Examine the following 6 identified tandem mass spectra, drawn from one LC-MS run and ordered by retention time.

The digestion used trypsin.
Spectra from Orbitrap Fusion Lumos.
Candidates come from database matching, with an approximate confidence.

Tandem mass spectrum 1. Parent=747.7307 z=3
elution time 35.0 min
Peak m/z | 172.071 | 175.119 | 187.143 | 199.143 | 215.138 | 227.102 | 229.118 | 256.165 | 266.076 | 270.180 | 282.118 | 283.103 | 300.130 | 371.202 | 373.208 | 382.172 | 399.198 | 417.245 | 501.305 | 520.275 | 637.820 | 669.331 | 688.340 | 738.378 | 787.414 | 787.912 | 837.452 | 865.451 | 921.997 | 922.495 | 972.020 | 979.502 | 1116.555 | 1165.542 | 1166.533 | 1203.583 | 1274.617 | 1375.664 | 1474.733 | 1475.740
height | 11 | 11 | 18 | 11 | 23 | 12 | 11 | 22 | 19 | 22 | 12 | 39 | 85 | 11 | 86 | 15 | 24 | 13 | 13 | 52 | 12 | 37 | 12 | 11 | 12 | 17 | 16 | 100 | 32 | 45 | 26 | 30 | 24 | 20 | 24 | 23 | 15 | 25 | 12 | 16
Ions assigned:
y4: 417.245
y6 +HD: 669.331
y8 +PV: 865.451
y9 +N: 979.502
y10 +H: 1116.555
y11 +S: 1203.583
y12 +A: 1274.617
y12++: 637.820
y13 +T: 1375.664
y13++: 688.340
y14 +V: 1474.733
y15++ +V: 787.414
y18++ +IGV: 921.997
b2 +NG: 172.071
b3 +Q: 300.130
b4 +V: 399.198
b3-H2O: 282.118
b3-NH3: 283.103
b4-NH3: 382.172
a4: 371.202
VV internal: 199.143
GVV internal: 256.165
VIG internal: 270.180
y15++ 13C: 787.912
y18++ 13C: 922.495
y14 13C: 1475.740
Peptide matches:
  NGQVIGVVVTASHNPVHDNGVK	99%

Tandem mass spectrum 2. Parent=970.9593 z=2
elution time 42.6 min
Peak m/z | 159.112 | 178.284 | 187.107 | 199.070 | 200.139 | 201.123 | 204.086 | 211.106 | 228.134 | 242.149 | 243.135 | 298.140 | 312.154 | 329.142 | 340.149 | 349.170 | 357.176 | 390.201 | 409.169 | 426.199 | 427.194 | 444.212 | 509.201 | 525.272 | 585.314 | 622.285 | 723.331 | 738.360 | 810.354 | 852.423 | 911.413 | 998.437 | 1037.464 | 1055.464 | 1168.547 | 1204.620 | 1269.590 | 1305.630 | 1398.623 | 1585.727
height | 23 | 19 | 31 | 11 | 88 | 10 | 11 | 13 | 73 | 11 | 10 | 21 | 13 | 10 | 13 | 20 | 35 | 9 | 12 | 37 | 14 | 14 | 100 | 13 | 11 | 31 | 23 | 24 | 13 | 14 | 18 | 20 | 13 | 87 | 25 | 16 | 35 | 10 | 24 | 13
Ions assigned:
y3 +SDK: 349.170
y4 +C[Carbamidomethyl]: 509.201
y5 +I: 622.285
y6 +T: 723.331
y8 +TS: 911.413
y9 +S: 998.437
y10 +G: 1055.464
y11 +L: 1168.547
y12 +T: 1269.590
b2 +NL: 228.134
b3 +E: 357.176
b4 +S: 444.212
b2-NH3: 211.106
b3-NH3: 340.149
b4-H2O: 426.199
a2: 200.139
SV-CO internal: 159.112
SV internal: 187.107
LE internal: 243.135
Peptide matches:
  NLESVETLGSTSTIC[Carbamidomethyl]SDK	99%

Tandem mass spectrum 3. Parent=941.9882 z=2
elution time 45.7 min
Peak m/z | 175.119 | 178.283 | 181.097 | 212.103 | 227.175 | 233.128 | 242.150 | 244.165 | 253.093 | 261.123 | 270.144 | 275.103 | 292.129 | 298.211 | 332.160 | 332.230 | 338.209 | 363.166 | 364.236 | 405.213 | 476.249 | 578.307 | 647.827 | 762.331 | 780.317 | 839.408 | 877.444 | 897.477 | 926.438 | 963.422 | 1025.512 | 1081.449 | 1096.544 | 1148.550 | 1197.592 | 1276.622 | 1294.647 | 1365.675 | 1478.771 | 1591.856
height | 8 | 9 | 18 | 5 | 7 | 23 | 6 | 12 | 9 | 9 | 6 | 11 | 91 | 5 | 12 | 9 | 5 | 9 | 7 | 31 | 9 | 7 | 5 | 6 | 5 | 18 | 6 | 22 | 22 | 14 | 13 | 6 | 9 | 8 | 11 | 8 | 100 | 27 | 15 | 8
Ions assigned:
y3 +GKK: 332.230
y9: 926.438
y10 +V: 1025.512
y11 +A: 1096.544
y12 +T: 1197.592
y13 +P: 1294.647
y13++: 647.827
y14 +A: 1365.675
y15 +L: 1478.771
y16 +I: 1591.856
b2 +YQ: 292.129
b3 +I: 405.213
y13-H2O: 1276.622
b2-NH3: 275.103
IL internal: 227.175
QI internal: 242.150
APT internal: 270.144
ILA internal: 298.211
Peptide matches:
  YQILAPTAVAGGFM[Oxidation]DGKK	99%

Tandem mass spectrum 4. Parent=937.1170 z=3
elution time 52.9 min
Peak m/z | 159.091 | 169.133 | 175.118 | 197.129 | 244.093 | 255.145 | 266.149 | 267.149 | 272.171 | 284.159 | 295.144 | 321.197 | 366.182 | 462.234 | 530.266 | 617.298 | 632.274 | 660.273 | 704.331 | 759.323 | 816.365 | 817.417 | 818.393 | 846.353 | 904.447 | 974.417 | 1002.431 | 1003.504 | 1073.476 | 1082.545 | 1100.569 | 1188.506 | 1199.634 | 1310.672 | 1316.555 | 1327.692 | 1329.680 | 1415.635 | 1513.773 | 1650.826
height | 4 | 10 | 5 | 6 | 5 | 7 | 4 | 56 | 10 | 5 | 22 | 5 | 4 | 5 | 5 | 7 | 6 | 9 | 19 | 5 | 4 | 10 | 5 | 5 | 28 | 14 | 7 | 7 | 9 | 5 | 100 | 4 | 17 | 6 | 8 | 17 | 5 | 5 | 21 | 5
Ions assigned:
y1 +R: 175.118
y2 +P: 272.171
y8: 817.417
y9 +S: 904.447
y10 +V: 1003.504
y11 +P: 1100.569
y12 +V: 1199.634
y13 +Q: 1327.692
y14 +W: 1513.773
y15 +H: 1650.826
b2 +FF: 295.144
b3 +A: 366.182
y2-NH3: 255.145
y11-H2O: 1082.545
y13-NH3: 1310.672
a2: 267.149
VP-CO internal: 169.133
VP internal: 197.129
ADG internal: 244.093
PVS-H2O internal: 266.149
PVS internal: 284.159
imm(W): 159.091
Peptide matches:
  FFADGVSQGSYHWQVPVSVSSSANPR	90%

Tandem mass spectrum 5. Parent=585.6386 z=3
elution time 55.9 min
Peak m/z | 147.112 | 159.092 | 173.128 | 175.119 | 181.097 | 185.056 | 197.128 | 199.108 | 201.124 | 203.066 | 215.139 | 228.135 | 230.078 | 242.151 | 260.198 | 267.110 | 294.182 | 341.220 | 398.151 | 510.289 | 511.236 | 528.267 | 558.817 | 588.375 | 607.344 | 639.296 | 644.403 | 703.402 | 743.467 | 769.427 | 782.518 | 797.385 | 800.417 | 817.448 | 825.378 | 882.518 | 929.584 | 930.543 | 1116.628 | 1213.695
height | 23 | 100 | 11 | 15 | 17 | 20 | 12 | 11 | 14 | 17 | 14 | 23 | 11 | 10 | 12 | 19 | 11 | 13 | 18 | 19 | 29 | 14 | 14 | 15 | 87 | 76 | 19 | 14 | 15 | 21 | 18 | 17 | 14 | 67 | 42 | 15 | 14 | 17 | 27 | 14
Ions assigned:
y1 +K: 147.112
y2 +F: 294.182
y7: 769.427
y8 +L: 882.518
y9++ +H: 510.289
y10 +P: 1116.628
y10++: 558.817
y11 +P: 1213.695
y11++: 607.344
b6: 639.296
a2: 203.066
Peptide matches:
  DDPTLPPHLTAFVGFK	90%

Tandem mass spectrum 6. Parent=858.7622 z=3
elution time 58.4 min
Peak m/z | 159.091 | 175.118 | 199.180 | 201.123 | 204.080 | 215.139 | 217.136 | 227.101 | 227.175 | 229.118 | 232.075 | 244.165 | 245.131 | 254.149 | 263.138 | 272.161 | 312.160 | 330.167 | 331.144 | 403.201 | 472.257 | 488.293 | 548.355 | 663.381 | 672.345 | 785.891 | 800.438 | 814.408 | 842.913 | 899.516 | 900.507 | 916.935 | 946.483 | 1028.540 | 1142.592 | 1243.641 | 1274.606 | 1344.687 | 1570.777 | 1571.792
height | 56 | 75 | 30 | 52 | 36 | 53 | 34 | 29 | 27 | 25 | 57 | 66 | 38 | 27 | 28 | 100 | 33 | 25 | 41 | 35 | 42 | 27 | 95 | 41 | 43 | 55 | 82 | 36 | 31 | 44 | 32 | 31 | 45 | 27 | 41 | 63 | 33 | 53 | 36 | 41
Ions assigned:
y1 +R: 175.118
y4 +FLL: 548.355
y5 +D: 663.381
y6 +H: 800.438
y7 +V: 899.516
y8 +E: 1028.540
y9 +N: 1142.592
y10 +T: 1243.641
y11 +T: 1344.687
y13 +PE: 1570.777
y13++: 785.891
y14++ +G: 814.408
y15++ +G: 842.913
b3 +TGI: 272.161
b4 +M: 403.201
b3-H2O: 254.149
a3: 244.165
LL-CO internal: 199.180
EV-CO internal: 201.123
IM-CO internal: 217.136
PE internal: 227.101
LL internal: 227.175
EV internal: 229.118
IM internal: 245.131
MLLN internal: 472.257
y13 13C: 1571.792
Peptide matches:
  TGIMLLNM[Oxidation]GGPETTNEVHDFLLR	95%